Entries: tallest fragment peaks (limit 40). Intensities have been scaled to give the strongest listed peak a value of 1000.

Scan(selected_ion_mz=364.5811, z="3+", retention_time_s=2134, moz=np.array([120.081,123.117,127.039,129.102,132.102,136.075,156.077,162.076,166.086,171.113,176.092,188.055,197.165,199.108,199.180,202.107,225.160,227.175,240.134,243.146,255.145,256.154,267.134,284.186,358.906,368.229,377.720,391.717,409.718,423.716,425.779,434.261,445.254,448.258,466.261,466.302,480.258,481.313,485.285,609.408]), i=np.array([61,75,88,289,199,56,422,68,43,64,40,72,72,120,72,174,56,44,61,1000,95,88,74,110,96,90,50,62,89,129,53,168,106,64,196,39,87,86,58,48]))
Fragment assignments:
| m/z | ion |
|---|---|
| 156.077 | y1+ +H |
| 255.145 | y2+ +V |
| 368.229 | y3+ +L |
| 481.313 | y4+ +L |
| 609.408 | y5+ +K |
| 425.779 | y7++ +LQ |
| 225.160 | b2-NH3+ |
| 466.302 | b4-NH3+ |
| 358.906 | p-NH3+++ |
Possible identities: {"KLLQKLLVH": "99%"}
Theoretical neutral mass: 1090.7226 Da | Precursor error: -1.1 ppm | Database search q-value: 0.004 | Protein match: Anaphase-promoting complex subunit 5 (ANAPC5, Q9UJX4) | Position in protein: 562-570 | Organism: Homo sapiens

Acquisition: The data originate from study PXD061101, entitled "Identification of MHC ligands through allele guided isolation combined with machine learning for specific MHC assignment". Organism of origin: Homo sapiens. The sample: strain: LP-1; material: cell line MHC class I immunopeptides; extract: 20% acetonitrile C18 elution. No protease step here; the peptides were measured undigested. The measurements used Q Exactive as the mass spectrometer and HCD for fragmentation.